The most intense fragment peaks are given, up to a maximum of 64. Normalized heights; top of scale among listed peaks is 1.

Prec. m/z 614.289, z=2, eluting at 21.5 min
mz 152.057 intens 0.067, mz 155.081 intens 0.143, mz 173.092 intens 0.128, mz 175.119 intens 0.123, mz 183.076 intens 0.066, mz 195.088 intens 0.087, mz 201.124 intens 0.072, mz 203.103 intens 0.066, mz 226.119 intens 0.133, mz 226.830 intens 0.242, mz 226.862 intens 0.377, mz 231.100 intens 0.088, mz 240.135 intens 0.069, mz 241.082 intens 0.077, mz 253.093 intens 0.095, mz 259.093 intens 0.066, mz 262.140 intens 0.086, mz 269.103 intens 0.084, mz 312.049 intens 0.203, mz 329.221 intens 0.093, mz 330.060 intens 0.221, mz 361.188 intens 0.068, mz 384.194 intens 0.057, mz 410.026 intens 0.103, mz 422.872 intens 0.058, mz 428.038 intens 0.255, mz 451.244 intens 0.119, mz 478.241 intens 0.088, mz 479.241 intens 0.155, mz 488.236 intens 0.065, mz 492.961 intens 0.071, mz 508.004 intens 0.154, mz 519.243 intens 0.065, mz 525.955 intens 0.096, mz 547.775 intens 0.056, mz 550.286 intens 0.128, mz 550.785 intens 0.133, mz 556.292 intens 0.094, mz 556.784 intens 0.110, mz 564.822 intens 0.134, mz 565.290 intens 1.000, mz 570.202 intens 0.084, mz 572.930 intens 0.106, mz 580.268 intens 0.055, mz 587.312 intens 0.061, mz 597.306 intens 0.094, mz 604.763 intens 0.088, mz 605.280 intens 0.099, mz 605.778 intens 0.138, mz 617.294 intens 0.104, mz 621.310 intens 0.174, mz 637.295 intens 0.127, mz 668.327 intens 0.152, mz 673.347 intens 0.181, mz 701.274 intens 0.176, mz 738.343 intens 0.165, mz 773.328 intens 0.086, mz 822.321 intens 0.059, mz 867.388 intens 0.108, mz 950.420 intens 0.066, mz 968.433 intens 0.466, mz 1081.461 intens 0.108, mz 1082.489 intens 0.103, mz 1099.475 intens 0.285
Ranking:
1. KMTETGGNFDK: 99%
Backbone bonds with an ion: 8 of 10
Protein: 3-hydroxydecanoyl-[acyl-carrier-protein] dehydratase (fabA, P0A6Q4)
Protein's organism: Escherichia coli
Precursor neutral mass: 1226.563 Da
Peptide ends: one end was not made by the enzyme
Residues whose order the peaks leave open: G7-F9
Fragment matches:
ion	m/z
y2 +DK	262.140
y5 +GNF	580.268
y6 +G	637.295
y7 +T	738.343
y8 +E	867.388
y9 +T	968.433
y10 +M	1099.475
b3 +KMT	361.188
b10	1081.461
y9-18	950.420
p-18(2+)	605.280
p-17(2+)	605.778

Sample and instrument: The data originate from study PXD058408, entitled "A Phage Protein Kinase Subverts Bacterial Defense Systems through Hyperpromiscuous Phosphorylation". Sample organism: Escherichia coli. The sample: material: cells. Proteins were cut into peptides with trypsin. Fragmented by HCD.